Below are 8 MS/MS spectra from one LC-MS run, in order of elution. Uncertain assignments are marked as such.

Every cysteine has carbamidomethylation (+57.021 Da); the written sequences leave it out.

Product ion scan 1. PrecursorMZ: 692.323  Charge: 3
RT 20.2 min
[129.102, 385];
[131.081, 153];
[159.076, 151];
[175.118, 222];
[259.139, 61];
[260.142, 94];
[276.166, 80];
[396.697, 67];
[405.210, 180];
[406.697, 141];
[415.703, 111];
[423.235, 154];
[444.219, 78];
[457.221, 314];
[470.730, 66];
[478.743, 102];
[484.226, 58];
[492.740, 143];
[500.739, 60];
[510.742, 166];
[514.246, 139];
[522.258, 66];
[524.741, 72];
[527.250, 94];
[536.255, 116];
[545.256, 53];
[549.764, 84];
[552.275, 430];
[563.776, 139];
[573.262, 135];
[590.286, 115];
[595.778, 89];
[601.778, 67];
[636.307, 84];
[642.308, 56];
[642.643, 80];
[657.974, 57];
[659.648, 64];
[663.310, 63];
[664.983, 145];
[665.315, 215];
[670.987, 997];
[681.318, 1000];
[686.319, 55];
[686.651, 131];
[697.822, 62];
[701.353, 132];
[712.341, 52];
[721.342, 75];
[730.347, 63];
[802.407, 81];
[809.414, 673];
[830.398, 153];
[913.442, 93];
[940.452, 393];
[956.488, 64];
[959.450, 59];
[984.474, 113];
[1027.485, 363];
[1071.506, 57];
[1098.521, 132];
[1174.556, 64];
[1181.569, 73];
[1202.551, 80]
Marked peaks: 131.081 is a2 | 159.076 is b2 | 175.118 is y1 | 259.139 is y2-17 | 260.142 is int MK | 276.166 is y2 | 396.697 is y6-17^2+ | 405.210 is y6^2+ | 406.697 is b7-18^2+ | 415.703 is b7^2+ | 423.235 is y3 | 444.219 is b4 | 470.730 is y7^2+ | 514.246 is y8^2+ | 524.741 is b9^2+ | 549.764 is y9^2+ | 552.275 is y4 | 573.262 is b5 | 663.310 is y5-18 | 670.987 is precursor-64^3+ | 681.318 is y5 | 686.319 is precursor-18^3+ | 686.651 is precursor-17^3+ | 697.822 is b12^2+ | 701.353 is b6 | 802.407 is a7 | 809.414 is y6 | 830.398 is b7 | 940.452 is y7 | 984.474 is b9-64 | 1027.485 is y8 | 1071.506 is b10-64 | 1098.521 is y9 | 1202.551 is b11-64
Candidate: SAEREKEM(ox)ASMKEEFTR
Confidence: 99%

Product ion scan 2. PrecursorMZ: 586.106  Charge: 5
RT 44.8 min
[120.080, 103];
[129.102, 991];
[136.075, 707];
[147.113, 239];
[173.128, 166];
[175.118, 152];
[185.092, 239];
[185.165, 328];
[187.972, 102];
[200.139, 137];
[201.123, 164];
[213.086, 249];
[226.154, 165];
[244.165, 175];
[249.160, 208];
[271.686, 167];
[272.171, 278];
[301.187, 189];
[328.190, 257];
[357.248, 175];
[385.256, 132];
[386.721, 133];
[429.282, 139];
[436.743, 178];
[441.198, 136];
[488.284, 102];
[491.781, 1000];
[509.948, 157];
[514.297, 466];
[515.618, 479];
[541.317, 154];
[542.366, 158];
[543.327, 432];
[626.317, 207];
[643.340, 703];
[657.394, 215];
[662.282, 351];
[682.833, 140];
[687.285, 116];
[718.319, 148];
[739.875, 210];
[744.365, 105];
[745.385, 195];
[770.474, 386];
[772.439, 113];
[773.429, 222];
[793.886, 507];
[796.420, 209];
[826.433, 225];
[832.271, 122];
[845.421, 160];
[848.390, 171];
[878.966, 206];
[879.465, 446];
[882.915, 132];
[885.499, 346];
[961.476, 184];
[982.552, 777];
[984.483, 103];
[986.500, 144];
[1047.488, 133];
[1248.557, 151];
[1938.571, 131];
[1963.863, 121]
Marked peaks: 129.102 is y1-18 | 147.113 is y1 | 226.154 is y2-18 | 244.165 is y2 | 271.686 is y5^2+ | 301.187 is y3 | 328.190 is y9^3+ | 429.282 is y4 | 441.198 is int PDLD | 491.781 is y9^2+ | 541.317 is y10^2+ | 542.366 is y5 | 626.317 is int PKVEGD | 643.340 is b12^2+ | 657.394 is y6 | 662.282 is b6 | 770.474 is y7 | 793.886 is b15^2+ | 848.390 is b8 | 885.499 is y8 | 982.552 is y9
Candidate: VKGDM(ox)DVSLPKVEGDMQVPDLDIKGPK
Confidence: 99%

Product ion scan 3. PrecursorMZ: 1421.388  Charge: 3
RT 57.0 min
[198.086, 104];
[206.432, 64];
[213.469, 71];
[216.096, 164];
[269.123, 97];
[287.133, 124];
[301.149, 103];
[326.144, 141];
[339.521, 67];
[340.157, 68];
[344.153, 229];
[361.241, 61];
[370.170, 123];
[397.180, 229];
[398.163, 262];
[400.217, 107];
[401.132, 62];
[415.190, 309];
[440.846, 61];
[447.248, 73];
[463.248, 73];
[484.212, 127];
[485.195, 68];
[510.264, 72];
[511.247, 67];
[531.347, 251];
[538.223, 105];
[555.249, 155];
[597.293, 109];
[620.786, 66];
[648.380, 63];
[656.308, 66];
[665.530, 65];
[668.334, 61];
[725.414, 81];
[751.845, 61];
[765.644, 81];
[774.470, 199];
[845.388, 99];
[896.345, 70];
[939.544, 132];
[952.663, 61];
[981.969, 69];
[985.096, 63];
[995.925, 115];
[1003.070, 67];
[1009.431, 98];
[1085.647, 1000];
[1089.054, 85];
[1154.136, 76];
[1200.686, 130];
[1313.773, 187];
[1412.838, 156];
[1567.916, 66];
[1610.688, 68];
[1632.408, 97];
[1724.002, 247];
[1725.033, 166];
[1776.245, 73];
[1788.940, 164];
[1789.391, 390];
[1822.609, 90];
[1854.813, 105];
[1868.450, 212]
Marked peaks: 198.086 is b2-18 | 216.096 is b2 | 269.123 is b3-18 | 287.133 is b3 | 301.149 is int KDG | 326.144 is b4-18 | 344.153 is b4 | 361.241 is y3 | 397.180 is b5-18 | 398.163 is b5-17 | 415.190 is b5 | 510.264 is b6-18 | 511.247 is b6-17 | 531.347 is y5 | 597.293 is b7-18 | 648.380 is y12-18^2+ | 668.334 is b8-18 | 774.470 is y7 | 1085.647 is y10 | 1200.686 is y11 | 1313.773 is y12 | 1412.838 is y13 | 1724.002 is y16 | 1788.940 is y32^2+
Candidate: NTAGAISAPSESTETIICKDEYEAPTIVLDPTIKDGLTIK
Confidence: 90%

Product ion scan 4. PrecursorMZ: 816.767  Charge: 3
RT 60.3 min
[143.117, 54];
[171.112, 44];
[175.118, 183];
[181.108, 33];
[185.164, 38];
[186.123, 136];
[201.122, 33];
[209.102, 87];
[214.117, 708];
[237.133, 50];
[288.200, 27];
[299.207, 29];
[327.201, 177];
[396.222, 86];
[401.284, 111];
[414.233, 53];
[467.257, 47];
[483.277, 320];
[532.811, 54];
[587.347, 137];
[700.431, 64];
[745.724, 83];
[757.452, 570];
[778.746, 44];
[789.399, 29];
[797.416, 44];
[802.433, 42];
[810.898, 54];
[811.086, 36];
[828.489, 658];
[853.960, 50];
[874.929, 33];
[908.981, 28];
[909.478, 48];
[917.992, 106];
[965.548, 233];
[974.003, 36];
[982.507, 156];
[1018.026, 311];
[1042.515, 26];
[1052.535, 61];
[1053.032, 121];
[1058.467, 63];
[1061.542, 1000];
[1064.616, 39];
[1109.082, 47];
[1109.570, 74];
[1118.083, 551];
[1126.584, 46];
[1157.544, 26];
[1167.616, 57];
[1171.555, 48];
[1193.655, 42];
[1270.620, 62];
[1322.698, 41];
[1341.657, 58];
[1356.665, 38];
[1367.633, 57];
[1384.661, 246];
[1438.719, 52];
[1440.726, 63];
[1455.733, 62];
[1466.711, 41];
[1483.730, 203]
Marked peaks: 143.117 is int GL-28 | 171.112 is int GL | 175.118 is y1 | 181.108 is int HA-28 | 186.123 is a2 | 201.122 is int LS | 209.102 is int HA | 214.117 is b2 | 237.133 is int VH | 288.200 is y2 | 299.207 is a3 | 327.201 is b3 | 396.222 is b4-18 | 401.284 is y3 | 414.233 is b4 | 467.257 is b5-18 | 483.277 is y9^2+ | 532.811 is y10^2+ | 587.347 is y5 | 700.431 is y6 | 745.724 is y20^3+ | 757.452 is y7 | 778.746 is y21^3+ | 797.416 is y14^2+ | 810.898 is b14^2+ | 811.086 is precursor-17^3+ | 828.489 is y8 | 853.960 is y15^2+ | 874.929 is b16^2+ | 908.981 is y16-18^2+ | 909.478 is y16-17^2+ | 917.992 is y16^2+ | 965.548 is y9 | 974.003 is y17-17^2+ | 982.507 is y17^2+ | 1018.026 is y18^2+ | 1052.535 is y19-18^2+ | 1053.032 is y19-17^2+ | 1061.542 is y19^2+ | 1064.616 is y10 | 1109.082 is y20-18^2+ | 1118.083 is y20^2+ | 1126.584 is b10 | 1167.616 is y21^2+ | 1193.655 is y11 | 1322.698 is y12 | 1356.665 is a12 | 1367.633 is b12-17 | 1384.661 is b12 | 1455.733 is a13 | 1466.711 is b13-17 | 1483.730 is b13
Candidate: (carb)-AVLSAEQLRDEEVHAGLGELLR
Confidence: 99%

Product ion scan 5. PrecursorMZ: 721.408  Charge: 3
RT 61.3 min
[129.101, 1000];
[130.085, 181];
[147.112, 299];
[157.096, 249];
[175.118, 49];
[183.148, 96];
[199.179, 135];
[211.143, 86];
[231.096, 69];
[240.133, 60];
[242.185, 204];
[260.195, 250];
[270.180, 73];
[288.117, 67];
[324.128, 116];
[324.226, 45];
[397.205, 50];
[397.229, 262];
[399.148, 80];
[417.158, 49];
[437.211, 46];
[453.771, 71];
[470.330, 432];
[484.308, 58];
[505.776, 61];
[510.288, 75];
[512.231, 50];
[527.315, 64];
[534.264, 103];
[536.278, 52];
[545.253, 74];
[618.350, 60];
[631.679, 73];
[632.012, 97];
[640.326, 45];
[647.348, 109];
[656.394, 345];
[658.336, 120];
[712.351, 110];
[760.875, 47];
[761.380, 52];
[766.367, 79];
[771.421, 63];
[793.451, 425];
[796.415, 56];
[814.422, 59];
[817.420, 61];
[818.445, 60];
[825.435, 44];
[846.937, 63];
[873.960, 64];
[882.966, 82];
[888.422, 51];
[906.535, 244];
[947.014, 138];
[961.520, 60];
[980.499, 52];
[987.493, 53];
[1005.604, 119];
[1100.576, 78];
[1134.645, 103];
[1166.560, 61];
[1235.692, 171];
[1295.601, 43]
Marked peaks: 129.101 is a1 | 130.085 is y1-17 | 147.112 is y1 | 157.096 is b1 | 183.148 is int PI-28 | 211.143 is int PI | 231.096 is int ET | 242.185 is a2 | 260.195 is y2 | 270.180 is b2 | 288.117 is int GET | 324.128 is int HGE | 324.226 is int PII | 397.205 is int GEPI | 397.229 is y7^2+ | 417.158 is int EGET | 437.211 is int IHGE | 453.771 is y8^2+ | 470.330 is y4 | 505.776 is b9-18^2+ | 510.288 is b4-17 | 527.315 is b4 | 618.350 is y11^2+ | 631.679 is y17^3+ | 632.012 is y17^3+ 13C | 656.394 is y6 | 793.451 is y7 | 796.415 is b7-18 | 814.422 is b7 | 818.445 is y15^2+ | 846.937 is b15^2+ | 873.960 is y16-18^2+ | 882.966 is y16^2+ | 906.535 is y8 | 947.014 is y17^2+ | 1005.604 is y9 | 1134.645 is y10 | 1235.692 is y11
Candidate: (carb)-LIKEGETITEVIHGEPIIK
Confidence: 99%

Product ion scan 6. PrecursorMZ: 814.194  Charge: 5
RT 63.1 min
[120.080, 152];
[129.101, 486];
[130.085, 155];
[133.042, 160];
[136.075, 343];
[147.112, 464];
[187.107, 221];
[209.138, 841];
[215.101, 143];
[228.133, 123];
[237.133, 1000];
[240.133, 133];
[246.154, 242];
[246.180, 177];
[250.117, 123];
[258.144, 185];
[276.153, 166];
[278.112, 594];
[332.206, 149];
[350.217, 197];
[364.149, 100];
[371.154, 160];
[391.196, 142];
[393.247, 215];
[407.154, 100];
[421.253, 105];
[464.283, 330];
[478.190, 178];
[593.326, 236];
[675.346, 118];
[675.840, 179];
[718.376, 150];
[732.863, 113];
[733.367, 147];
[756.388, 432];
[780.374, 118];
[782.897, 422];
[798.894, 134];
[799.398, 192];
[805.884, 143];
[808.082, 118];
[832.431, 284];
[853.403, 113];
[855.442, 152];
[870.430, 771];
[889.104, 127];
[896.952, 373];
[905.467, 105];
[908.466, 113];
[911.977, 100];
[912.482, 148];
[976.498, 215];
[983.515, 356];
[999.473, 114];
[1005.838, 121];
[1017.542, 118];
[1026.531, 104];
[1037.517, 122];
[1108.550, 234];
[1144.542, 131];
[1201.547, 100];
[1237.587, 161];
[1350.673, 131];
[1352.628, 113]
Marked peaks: 120.080 is Imm-F | 129.101 is y1-18 | 130.085 is y1-17 | 133.042 is Imm-C(cam) | 136.075 is Imm-Y | 147.112 is y1 | 209.138 is a2 | 228.133 is int IN | 237.133 is b2 | 240.133 is int EK-18 | 246.180 is y2 | 250.117 is int NY-28 | 258.144 is int EK | 278.112 is int NY | 332.206 is b3-18 | 350.217 is b3 | 364.149 is int YEA | 391.196 is int INY | 393.247 is y3 | 407.154 is int NYE | 421.253 is b4 | 464.283 is y4 | 478.190 is int NYEA | 593.326 is y5 | 718.376 is b13^2+ | 756.388 is y6 | 782.897 is b14^2+ | 832.431 is b15^2+ | 853.403 is y7-17 | 870.430 is y7 | 889.104 is b24^3+ | 896.952 is b16^2+ | 983.515 is y8 | 1017.542 is b18^2+
Candidate: HVLATLGERLTEDEVEKLMAGQEDSN(deam)GCINYEAFVK
Confidence: 75%
Runners-up: HVLATLGERLTEDEVEKLMAGQ(deam)EDSNGCINYEAFVK (prob. 10%)

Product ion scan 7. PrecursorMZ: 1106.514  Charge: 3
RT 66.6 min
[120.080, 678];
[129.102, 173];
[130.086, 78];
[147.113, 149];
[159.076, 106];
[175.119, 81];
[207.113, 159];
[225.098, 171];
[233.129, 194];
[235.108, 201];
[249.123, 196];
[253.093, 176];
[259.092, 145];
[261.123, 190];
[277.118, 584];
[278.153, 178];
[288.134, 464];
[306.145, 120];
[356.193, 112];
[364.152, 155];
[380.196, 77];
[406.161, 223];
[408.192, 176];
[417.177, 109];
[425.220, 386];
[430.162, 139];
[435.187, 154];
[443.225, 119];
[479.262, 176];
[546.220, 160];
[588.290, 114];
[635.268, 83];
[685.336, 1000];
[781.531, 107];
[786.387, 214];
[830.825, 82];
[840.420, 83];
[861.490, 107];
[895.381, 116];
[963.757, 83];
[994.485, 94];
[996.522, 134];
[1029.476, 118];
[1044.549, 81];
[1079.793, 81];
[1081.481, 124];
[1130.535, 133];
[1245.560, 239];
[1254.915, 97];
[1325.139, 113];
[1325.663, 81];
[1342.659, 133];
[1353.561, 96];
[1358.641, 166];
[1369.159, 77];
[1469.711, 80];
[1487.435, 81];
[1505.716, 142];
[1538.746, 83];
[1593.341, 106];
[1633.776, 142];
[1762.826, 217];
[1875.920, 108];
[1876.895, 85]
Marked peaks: 120.080 is Imm-F | 129.102 is y1-18 | 130.086 is y1-17 | 147.113 is y1 | 159.076 is b2 | 207.113 is int SF-28 | 235.108 is int SF | 249.123 is int FE-28 | 259.092 is int EE | 261.123 is y2-17 | 277.118 is int FE | 278.153 is y2 | 288.134 is b3-18 | 306.145 is b3 | 364.152 is int SFE | 380.196 is int HIE | 406.161 is int FEE | 408.192 is y3-17 | 417.177 is b4-18 | 425.220 is y3 | 435.187 is b4 | 546.220 is b5-18 | 588.290 is y4 | 635.268 is b6 | 685.336 is y5 | 786.387 is y6 | 1029.476 is y8 | 1130.535 is y9 | 1245.560 is y10 | 1358.641 is y11 | 1369.159 is y23-17^2+ | 1505.716 is y12 | 1633.776 is y13 | 1762.826 is y14 | 1875.920 is y15
Candidate: ASFEEASN(deam)QLINHIEQFLDTNETPYFMK
Confidence: 40%
Runners-up: ASFEEASNQLIN(deam)HIEQFLDTNETPYFMK (prob. 30%); ASFEEASNQ(deam)LINHIEQFLDTNETPYFMK (prob. 25%)

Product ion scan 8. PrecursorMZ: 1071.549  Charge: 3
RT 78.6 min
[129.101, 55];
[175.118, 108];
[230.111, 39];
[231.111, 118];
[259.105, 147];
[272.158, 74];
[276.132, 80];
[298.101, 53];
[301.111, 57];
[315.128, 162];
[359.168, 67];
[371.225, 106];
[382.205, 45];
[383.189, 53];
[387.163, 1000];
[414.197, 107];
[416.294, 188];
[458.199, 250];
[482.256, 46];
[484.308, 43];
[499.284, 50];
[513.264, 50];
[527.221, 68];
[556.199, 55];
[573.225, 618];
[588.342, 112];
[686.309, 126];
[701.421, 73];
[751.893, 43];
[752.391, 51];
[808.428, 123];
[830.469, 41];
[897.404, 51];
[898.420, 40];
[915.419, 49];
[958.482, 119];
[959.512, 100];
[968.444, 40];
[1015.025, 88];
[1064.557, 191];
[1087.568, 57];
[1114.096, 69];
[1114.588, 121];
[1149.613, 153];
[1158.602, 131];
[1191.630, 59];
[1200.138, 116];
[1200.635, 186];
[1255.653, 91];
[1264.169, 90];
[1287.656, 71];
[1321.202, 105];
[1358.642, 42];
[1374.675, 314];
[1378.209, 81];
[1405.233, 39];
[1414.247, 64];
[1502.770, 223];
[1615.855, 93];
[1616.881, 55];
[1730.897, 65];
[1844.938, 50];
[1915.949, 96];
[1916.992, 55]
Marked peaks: 175.118 is y1 | 230.111 is int QT | 231.111 is a2 | 259.105 is b2 | 272.158 is int TAV | 276.132 is int FQ | 301.111 is int AND | 315.128 is int QAD | 359.168 is a3 | 371.225 is int TAVV | 387.163 is b3 | 414.197 is int IAND | 416.294 is y3 | 458.199 is b4 | 556.199 is b5-17 | 573.225 is b5 | 588.342 is y5 | 686.309 is b6 | 701.421 is y6 | 751.893 is y13^2+ | 752.391 is y13^2+ 13C | 808.428 is y14^2+ | 830.469 is y7 | 897.404 is b8-18 | 915.419 is b8 | 958.482 is y17^2+ | 959.512 is y8 | 968.444 is b9-18 | 1015.025 is y18^2+ | 1064.557 is y19^2+ | 1087.568 is y9 | 1114.096 is y20^2+ | 1114.588 is y20^2+ 13C | 1149.613 is y21^2+ | 1158.602 is y10 | 1191.630 is y22-17^2+ | 1200.138 is y22^2+ | 1200.635 is y22^2+ 13C | 1255.653 is y23-17^2+ | 1264.169 is y23^2+ | 1287.656 is y11 | 1374.675 is y12 | 1378.209 is y25^2+ | 1405.233 is y26-17^2+ | 1502.770 is y13 | 1615.855 is y14 | 1730.897 is y15 | 1844.938 is y16 | 1915.949 is y17
Candidate: (pyro)-QFQADLQTAVVIANDIKSEAQEEIGDLKR
Confidence: 99%

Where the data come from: Taxonomy: Homo sapiens. Experimental condition: clinical group: histologically normal; time: fetal; material: heart; extract: basic reversed-phase peptide fractionation; method: basic reversed-phase fractionation, LTQ Orbitrap Elite; fraction: 05. Digestion was done with trypsin. How were the ions fragmented? By HCD.